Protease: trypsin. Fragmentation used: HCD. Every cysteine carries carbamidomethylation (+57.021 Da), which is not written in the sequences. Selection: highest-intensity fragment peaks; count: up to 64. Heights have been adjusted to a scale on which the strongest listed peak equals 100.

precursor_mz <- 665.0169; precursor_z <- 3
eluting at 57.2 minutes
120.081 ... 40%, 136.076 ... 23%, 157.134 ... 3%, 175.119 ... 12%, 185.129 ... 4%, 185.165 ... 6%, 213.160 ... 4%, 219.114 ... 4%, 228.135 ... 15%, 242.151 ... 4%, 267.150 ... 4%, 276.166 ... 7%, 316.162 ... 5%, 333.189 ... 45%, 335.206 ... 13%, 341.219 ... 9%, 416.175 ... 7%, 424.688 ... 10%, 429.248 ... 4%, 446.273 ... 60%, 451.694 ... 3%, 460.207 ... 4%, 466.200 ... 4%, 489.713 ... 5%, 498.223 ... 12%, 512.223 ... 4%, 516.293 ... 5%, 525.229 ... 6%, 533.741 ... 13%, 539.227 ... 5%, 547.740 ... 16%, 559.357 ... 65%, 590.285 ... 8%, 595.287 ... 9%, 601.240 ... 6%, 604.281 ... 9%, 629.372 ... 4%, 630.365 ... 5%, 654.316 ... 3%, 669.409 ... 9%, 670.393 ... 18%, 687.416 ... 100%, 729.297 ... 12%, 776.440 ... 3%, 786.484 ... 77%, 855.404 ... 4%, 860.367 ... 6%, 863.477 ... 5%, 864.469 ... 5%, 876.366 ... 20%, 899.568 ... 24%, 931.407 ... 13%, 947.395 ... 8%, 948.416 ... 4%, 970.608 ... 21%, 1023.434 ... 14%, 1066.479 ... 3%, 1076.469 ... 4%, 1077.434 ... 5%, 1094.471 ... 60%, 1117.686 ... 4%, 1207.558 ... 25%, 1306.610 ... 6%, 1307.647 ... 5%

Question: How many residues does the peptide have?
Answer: It has 17 residues.

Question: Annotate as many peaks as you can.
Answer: {"175.119": "y1+ +R", "276.166": "y2+ +T", "333.189": "y3+ +G", "446.273": "y4+ +I", "559.357": "y5+ +L", "687.416": "y6+ +Q", "786.484": "y7+ +V", "899.568": "y8+ +I", "970.608": "y9+ +A", "601.240": "b5+", "729.297": "b6+ +Q", "876.366": "b7+ +F", "1023.434": "b8+ +F", "512.223": "b8++", "1094.471": "b9+ +A", "547.740": "b9++", "1207.558": "b10+ +I", "604.281": "b10++", "316.162": "y3-NH3+", "429.248": "y4-NH3+", "669.409": "y6-H2O+", "670.393": "y6-NH3+", "335.206": "y6-H2O++", "1076.469": "b9-H2O+", "539.227": "b9-NH3++", "1066.479": "a9+", "157.134": "internal AI-CO", "185.129": "internal AI", "185.165": "internal IV-CO", "213.160": "internal IV", "219.114": "internal FA", "228.135": "internal VQ", "242.151": "internal QL", "341.219": "internal IVQ", "120.081": "F immonium", "136.076": "Y immonium"}

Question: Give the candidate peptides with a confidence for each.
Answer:
- YDGHQQFFAIVQLIGTR, 99%

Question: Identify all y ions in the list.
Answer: y1, y2, y3, y4, y5, y6, y7, y8 and y9.

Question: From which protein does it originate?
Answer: E3 ubiquitin-protein ligase SIAH1 (SIAH1, Q8IUQ4), residues 199 to 215.